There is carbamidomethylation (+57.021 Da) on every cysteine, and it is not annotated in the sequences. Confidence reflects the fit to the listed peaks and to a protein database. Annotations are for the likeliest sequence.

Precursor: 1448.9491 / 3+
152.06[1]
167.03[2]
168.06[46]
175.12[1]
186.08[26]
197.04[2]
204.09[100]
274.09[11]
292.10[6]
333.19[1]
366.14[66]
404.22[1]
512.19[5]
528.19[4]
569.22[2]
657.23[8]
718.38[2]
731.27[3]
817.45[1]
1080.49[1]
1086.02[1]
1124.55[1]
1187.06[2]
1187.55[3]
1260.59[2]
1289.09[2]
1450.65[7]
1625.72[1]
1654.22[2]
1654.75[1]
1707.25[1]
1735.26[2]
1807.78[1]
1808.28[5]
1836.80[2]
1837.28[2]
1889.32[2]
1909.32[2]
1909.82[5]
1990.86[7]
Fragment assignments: y1 = 175.12; y3 = 333.19; y4 = 404.22; y7 = 718.38; y8 = 817.45; y10 = 1124.55; oxonium HexNAc-2H2O = 168.06; oxonium HexNAc-H2O = 186.08; oxonium HexNAc = 204.09; oxonium HexHexNAc = 366.14; oxonium HexHexNAcFuc = 512.19; oxonium Hex2HexNAc = 528.19; Y1(2+) = 1187.06; Y4(2+) = 1450.65; Y1(2+) isotope = 1187.55
Best candidate: ITPNNNGTYACFVSNLATGR carrying about 2175 Da of N-glycan of unsettled composition
Reliability: strong
Precursor neutral mass: 4343.825 Da

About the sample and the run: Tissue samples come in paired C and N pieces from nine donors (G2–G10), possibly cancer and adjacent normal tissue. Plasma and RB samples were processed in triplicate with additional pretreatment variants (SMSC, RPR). Digestion of the proteins employed trypsin. Peptides were fragmented with HCD.